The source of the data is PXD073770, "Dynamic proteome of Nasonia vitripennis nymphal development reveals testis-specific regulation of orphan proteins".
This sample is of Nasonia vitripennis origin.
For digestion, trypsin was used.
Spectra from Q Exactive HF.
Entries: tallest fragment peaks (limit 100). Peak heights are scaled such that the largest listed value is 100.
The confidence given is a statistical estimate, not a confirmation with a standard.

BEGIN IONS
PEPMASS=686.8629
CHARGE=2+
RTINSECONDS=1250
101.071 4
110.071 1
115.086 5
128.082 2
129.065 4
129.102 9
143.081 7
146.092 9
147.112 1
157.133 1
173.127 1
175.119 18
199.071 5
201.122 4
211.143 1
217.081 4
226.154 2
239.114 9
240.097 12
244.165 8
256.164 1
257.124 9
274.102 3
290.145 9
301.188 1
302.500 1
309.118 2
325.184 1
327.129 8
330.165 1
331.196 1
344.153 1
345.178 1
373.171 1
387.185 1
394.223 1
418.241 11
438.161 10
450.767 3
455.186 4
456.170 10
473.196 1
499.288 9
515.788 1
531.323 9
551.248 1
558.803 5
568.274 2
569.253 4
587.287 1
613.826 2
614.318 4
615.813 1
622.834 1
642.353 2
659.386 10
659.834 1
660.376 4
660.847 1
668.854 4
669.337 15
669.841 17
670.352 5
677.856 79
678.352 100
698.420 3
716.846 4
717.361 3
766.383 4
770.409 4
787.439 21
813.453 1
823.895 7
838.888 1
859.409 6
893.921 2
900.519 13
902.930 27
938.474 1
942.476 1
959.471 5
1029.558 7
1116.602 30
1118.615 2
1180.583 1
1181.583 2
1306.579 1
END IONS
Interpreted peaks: 678.352 is p-NH3++, 677.856 is p-H2O++, 1116.602 is y9+, 787.439 is y6+, 175.119 is y1+, 900.519 is y7+, 240.097 is b2-NH3+, 418.241 is y3+, 659.386 is y5+, 456.170 is b4-NH3+, 290.145 is y2+, 239.114 is b2-H2O+, 257.124 is b2+, 531.323 is y4+, 327.129 is b3-NH3+, 1029.558 is y8+, 558.803 is y9++, 199.071 is internal SE-H2O, 569.253 is b5-NH3+, 770.409 is y6-NH3+, 217.081 is internal SE, 614.318 is y10-NH3++, 455.186 is b4-H2O+, 101.071 is a1+, 450.767 is y7++, 1181.583 is b10-NH3+, 568.274 is b5-H2O+, 642.353 is y5-NH3+, 613.826 is y10-H2O++, 473.196 is b4+, 344.153 is b3+, 938.474 is b8-NH3+, 1180.583 is b10-H2O+, 622.834 is y10++, 330.165 is internal SEI, 394.223 is y6++
First choice: QQSEIQQIKDR
Assignment confidence: secure, 99%
Modifications: none
Molecular formula: C56H97N19O21
Precursor mass error: +0.4 ppm
Cleavages seen: 10 of 10
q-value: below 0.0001
Organism: Nasonia vitripennis
Probably mixed in: AAISADVDSSDKSDAKPASPK (3+), giving 143.081 is b2+, 147.112 is y1+, 244.165 is y2+, 256.164 is b3+, 331.196 is y3+, 499.288 is y5+, 698.420 is y7+